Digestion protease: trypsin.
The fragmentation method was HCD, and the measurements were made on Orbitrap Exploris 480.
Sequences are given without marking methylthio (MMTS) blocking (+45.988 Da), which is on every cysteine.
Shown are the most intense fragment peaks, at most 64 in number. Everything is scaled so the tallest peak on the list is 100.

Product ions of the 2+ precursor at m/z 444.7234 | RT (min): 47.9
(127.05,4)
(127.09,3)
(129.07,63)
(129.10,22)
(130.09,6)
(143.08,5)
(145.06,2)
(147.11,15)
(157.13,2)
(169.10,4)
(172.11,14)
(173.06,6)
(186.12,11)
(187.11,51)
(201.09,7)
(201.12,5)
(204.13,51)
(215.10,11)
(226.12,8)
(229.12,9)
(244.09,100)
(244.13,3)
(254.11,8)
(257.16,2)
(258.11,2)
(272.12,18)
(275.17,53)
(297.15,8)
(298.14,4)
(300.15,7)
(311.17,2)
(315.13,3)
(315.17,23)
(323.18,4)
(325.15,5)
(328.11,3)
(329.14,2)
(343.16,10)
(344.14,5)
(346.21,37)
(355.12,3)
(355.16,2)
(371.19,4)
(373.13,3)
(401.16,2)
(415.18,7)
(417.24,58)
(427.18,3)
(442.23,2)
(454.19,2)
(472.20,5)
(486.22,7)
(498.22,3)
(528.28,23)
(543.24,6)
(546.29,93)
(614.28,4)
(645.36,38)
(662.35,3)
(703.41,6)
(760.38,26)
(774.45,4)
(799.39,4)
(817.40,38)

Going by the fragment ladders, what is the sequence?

A neutral mass of 887.432 Da follows from the precursor at m/z 444.7234 with charge 2+.

Reading from the C-terminal end, the y series starts at water plus a proton (19.018):
y1 147.11: +128.09 = K
y2 204.13: +57.02 = G
y3 275.17: +71.04 = A
y4 346.21: +71.04 = A
y5 417.24: +71.03 = A
y6 546.29: +129.05 = E
y7 645.36: +99.07 = V
y8 760.38: +115.02 = D
y9 817.40: +57.02 = G
From the last y ion to the whole peptide (MH+): 71.04 = A

The b-ion series, read from the N-terminus, with a start of 1.007 (one proton):
b? 129.07: +128.06 = maybe Q, or A + G; order not shown
b? 244.09: +115.02 = D
b? 343.16: +99.07 = V
b? 472.20: +129.04 = E
b? 543.24: +71.04 = A
b? 614.28: +71.04 = A
Mass difference, last b ion to MH+ minus H2O: 256.15 = maybe K + Q; order not shown

Matched peptide: AGDVEAAAGK. Calculated mass: 887.435 Da.

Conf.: 0.99
Peaks accounted for: 129.07 is b2; 129.10 is y1-H2O; 130.09 is y1-NH3; 143.08 is int. AA; 145.06 is int. GD-CO; 147.11 is y1; 173.06 is int. GD; 186.12 is y2-H2O; 187.11 is y2-NH3; 201.09 is int. EA; 201.12 is int. VE-CO; 204.13 is y2; 215.10 is int. DV; 229.12 is int. VE; 244.09 is b3; 257.16 is y3-H2O; 272.12 is int. GDV; 275.17 is y3; 300.15 is int. VEA; 315.17 is a4; 323.18 is y7(2+); 325.15 is b4-H2O; 343.16 is b4; 344.14 is int. DVE; 346.21 is y4; 371.19 is int. VEAA; 401.16 is int. GDVE; 415.18 is int. DVEA; 417.24 is y5; 454.19 is b5-H2O; 472.20 is b5; 528.28 is y6-H2O; 543.24 is b6; 546.29 is y6; 614.28 is b7; 645.36 is y7; 760.38 is y8; 799.39 is y9-H2O; 817.40 is y9